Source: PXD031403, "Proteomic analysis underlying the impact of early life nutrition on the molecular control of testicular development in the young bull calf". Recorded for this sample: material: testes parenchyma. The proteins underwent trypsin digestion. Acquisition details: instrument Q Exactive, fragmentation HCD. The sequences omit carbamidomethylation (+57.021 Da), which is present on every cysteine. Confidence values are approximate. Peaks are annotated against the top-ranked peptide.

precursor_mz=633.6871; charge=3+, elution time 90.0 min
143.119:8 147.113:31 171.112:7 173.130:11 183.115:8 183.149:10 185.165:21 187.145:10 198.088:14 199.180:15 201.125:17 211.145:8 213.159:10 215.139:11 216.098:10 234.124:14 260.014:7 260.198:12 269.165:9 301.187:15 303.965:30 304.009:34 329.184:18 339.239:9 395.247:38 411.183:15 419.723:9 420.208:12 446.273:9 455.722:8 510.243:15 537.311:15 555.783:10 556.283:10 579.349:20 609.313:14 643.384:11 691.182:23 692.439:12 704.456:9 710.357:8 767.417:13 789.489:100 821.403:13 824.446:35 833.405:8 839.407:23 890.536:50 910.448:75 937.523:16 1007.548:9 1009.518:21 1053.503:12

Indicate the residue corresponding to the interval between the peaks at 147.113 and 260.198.
Taking the difference yields 113.085, in agreement with leucine or isoleucine (L/I), residue mass 113.084.

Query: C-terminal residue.
That is lysine (K).

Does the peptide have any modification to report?
No reportable modification.

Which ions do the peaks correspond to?
789.489: y7, 910.448: b8, 890.536: y8, 395.247: y7(2+), 147.113: y1, 839.407: b7, 1009.518: b9, 579.349: y5, 201.125: int(VT), 510.243: b4, 411.183: b3, 609.313: b5, 821.403: b7-18, 420.208: b7(2+), 260.198: y2, 692.439: y6, 173.130: int(VT-28), 643.384: int(PLGVYL), 556.283: b10(2+) iso1, 183.149: int(PL-28), 555.783: b10(2+), 710.357: b6, 211.145: int(PL), 455.722: b8(2+), 143.119: int(AV-28), 183.115: int(VT-18), 171.112: int(AV)

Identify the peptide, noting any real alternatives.
CLHVVTEAVTPLGVYLK
Confidence: high, 99%

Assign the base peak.
At m/z 789.489: y7, corresponding to the last 7 residues (PLGVYLK), charge 1+.

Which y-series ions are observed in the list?
y1, y2, y5, y6, y7 and y8.

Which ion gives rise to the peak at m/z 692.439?
The peak at m/z 692.439 belongs to y6, i.e. the last 6 residues (LGVYLK), charge 1+.